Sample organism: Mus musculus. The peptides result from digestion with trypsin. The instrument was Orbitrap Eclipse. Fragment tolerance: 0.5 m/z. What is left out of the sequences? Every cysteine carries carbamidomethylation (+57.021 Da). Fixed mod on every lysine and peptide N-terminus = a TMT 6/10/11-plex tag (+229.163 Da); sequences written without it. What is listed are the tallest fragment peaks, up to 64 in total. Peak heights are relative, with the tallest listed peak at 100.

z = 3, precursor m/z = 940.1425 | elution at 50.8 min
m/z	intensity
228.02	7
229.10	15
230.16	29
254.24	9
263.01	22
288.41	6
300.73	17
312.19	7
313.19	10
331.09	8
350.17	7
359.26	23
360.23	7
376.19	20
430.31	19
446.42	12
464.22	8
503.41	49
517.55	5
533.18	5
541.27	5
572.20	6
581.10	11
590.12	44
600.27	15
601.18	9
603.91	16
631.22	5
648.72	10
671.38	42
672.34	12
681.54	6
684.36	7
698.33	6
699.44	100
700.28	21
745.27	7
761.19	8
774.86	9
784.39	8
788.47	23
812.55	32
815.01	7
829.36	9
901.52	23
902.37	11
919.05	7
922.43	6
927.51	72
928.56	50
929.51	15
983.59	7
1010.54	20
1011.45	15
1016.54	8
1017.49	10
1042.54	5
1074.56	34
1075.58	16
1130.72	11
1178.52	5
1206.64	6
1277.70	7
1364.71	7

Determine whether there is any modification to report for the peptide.
Yes, the peptide is modified: oxidation on M8.

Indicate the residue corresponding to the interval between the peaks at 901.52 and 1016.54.
Gap of 115.02 observed, consistent with residue mass 115.03 for aspartate (D).

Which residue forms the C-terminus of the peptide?
Residue: arginine (R).

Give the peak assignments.
y4 = 430.31 | y7 = 788.47 | y8 = 901.52 | y9 = 1016.54 | y11 = 1277.70 | y12 = 1364.71 | y14(2+) = 774.86 | b2 = 446.42 | b3 = 503.41 | b4 = 600.27 | b4(2+) = 300.73 | b5 = 699.44 | b6 = 812.55 | b7 = 927.51 | b8 = 1074.56 | b11(2+) = 684.36 | y5-18 = 541.27 | b5-18 = 681.54 | a5 = 671.38 | y3 or b1 = 359.26 | y10 or b19(2+) = 1130.72 | b5 M+1 = 700.28 | y8 M+1 = 902.37 | b7 M+1 = 928.56 | b8 M+1 = 1075.58

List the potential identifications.
ESGPVLDM[Oxidation]PVPSSFNDITQEAALR - 0.99